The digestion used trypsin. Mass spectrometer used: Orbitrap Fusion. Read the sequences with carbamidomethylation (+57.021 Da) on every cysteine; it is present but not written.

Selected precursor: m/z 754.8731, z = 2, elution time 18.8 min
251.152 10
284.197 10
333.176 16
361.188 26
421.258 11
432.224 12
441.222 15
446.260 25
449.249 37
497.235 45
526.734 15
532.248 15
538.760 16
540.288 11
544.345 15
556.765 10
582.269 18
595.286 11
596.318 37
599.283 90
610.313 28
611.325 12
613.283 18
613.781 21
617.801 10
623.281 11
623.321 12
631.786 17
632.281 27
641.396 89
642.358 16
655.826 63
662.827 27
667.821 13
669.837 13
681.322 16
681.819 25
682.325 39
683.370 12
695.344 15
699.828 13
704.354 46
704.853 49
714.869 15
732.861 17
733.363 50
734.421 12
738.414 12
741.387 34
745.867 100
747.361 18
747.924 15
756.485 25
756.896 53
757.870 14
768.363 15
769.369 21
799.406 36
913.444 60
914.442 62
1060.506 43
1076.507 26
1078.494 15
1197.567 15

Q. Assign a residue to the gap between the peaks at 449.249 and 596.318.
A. That is a gap of 147.069, so it matches phenylalanine (F) (residue mass 147.068).

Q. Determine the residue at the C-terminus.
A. Lysine, i.e. K.

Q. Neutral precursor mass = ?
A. Result 1507.732 Da; calc: (m/z − 1.00728) × 2.

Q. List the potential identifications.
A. TPIHFGN(deam)GHTIGEK (0.98)

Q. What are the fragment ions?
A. y3 = 333.176; y4 = 446.260; y7 = 741.387; y9 = 913.444; y10 = 1060.506; y11 = 1197.567; y11(2+) = 599.283; y12(2+) = 655.826; y13(2+) = 704.354; b4 = 449.249; b5 = 596.318; b7 = 768.363; b10(2+) = 532.248; b13(2+) = 681.819; y13-H2O(2+) = 695.344; a3 = 284.197; a4 = 421.258; precursor-H2O(2+) = 745.867; b13(2+) 13C = 682.325; y13(2+) 13C = 704.853; y9 13C = 914.442

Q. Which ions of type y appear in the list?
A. y3, y4, y7, y9, y10, y11, y12 and y13.

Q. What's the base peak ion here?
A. m/z 745.867 is identified as precursor-H2O(2+), representing the whole peptide after loss of water.

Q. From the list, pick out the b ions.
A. b4, b5, b7, b10 and b13.

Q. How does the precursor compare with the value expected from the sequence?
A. That is an error of -6.8 ppm, since the calculated m/z is 754.8782.